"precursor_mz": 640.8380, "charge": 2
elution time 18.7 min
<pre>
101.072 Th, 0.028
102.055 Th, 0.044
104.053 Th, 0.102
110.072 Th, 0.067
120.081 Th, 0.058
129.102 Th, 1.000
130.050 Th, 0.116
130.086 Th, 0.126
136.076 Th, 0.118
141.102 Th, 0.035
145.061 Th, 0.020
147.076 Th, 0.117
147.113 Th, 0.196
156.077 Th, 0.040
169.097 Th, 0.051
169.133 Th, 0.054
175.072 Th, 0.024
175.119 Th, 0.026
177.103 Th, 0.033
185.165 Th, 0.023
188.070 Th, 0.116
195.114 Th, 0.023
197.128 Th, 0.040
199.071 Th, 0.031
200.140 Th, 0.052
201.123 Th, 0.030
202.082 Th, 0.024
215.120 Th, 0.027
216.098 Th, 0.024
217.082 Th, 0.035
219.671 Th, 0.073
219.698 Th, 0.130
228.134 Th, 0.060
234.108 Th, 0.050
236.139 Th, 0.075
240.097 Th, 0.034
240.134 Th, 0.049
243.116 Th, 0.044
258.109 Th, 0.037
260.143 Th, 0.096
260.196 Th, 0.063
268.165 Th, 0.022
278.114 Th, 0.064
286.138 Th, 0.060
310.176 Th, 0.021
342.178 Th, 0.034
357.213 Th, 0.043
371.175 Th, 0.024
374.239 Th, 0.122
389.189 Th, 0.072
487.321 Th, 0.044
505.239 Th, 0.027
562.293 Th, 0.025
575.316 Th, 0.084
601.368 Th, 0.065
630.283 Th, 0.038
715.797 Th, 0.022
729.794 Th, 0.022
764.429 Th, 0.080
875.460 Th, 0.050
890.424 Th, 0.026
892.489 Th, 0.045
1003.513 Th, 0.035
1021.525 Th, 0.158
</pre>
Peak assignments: 147.113 y1+; 260.196 y2+; 374.239 y3+; 487.321 y4+; 601.368 y5+; 764.429 y6+; 892.489 y7+; 1021.525 y8+; 575.316 y9++; 260.143 b2+; 389.189 b3+; 129.102 y1-H2O+; 130.086 y1-NH3+; 357.213 y3-NH3+; 875.460 y7-NH3+; 1003.513 y8-H2O+; 243.116 b2-NH3+; 371.175 b3-H2O+; 342.178 internal-NIN; 505.239 internal-YNIN; 101.072 imm Q; 102.055 imm E; 104.053 imm M; 136.076 imm Y
Call: MKEQYNINIK, probability 99%
Modified residues: none
Formula: C56H93N15O17S
Precursor mass error: +1.6 ppm
Backbone bonds with an ion: 9 of 9
Taxon: Plasmodium falciparum
Neutral mass: 1279.661 Da
Order not fixed by the main ion series: none

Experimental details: The sample was prepared from Plasmodium falciparum 3D7. Sample conditions: treatment: Myc-Trap immunoprecipitation; extract: anti-Myc immunoprecipitate eluate. Protein digestion was performed with trypsin. Tandem mass spectra were obtained on Q Exactive HF by means of HCD fragmentation.